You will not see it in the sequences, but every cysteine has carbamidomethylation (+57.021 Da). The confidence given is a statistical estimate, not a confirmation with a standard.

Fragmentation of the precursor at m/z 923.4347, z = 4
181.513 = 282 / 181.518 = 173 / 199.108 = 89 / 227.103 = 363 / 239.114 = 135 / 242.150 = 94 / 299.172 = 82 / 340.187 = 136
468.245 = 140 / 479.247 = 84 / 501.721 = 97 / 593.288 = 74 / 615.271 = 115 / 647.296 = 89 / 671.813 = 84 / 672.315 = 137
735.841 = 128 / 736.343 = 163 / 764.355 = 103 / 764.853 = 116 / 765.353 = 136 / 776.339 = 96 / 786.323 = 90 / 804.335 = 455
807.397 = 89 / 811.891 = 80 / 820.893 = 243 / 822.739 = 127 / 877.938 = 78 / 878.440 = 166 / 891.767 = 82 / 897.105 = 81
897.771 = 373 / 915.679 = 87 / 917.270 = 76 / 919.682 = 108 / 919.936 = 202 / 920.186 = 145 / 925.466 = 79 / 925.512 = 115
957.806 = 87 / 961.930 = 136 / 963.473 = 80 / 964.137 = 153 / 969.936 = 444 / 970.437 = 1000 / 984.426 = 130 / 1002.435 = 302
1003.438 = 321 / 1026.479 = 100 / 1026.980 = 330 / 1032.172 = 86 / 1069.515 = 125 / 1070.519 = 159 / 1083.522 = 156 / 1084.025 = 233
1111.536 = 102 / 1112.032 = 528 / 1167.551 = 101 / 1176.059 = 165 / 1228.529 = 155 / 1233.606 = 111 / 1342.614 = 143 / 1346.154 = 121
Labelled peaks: 479.247 is y5, 593.288 is y6, 1069.515 is y10, 969.936 is y17²⁺, 1026.479 is y18²⁺, 1111.536 is y20²⁺, 897.105 is y24³⁺, 239.114 is b2, 804.335 is b7, 1002.435 is b9, 501.721 is b9²⁺, 1228.529 is b11, 925.466 is b17²⁺, 227.103 is b4-H2O²⁺, 786.323 is b7-H2O, 984.426 is b9-H2O, 776.339 is a7, 299.172 is int. LQG, 340.187 is int. PEL, 468.245 is int. PELQ, 970.437 is y17²⁺ iso1, 1003.438 is b9 iso1, 1070.519 is y10 iso1
Proposed sequence: THTMEGFPTPELQGIIPNCFDHVFETVNSSTGK
Confidence in the match: 90%
Modifications: only the fixed ones; Molecular formula: C162H244N42O53S2; Monoisotopic mass: 3689.7130 Da; Order taken from the database: T1-H2, T3-F7, P8-T9, P10-E11, L12-Q13, G14-I15, N18-V23, F24-V27, S29-K33

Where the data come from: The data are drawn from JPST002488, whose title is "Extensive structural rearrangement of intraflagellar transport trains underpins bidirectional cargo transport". Organism: Chlamydomonas reinhardtii. Experimental condition: strain: CC-4422 (dhc1b-3, mt+); genotype: dhc1b-3 temperature-sensitive dynein-2 heavy chain mutant; material: cilia; treatment: 34 °C for 10 hours, in situ DSSO cross-linking; medium: Tris-acetate-phosphate (TAP); extract: DSSO cross-linked peptides, size exclusion chromatography fraction; fraction: SEC B2. Digestion was done with trypsin. The peptides were measured on Orbitrap Eclipse.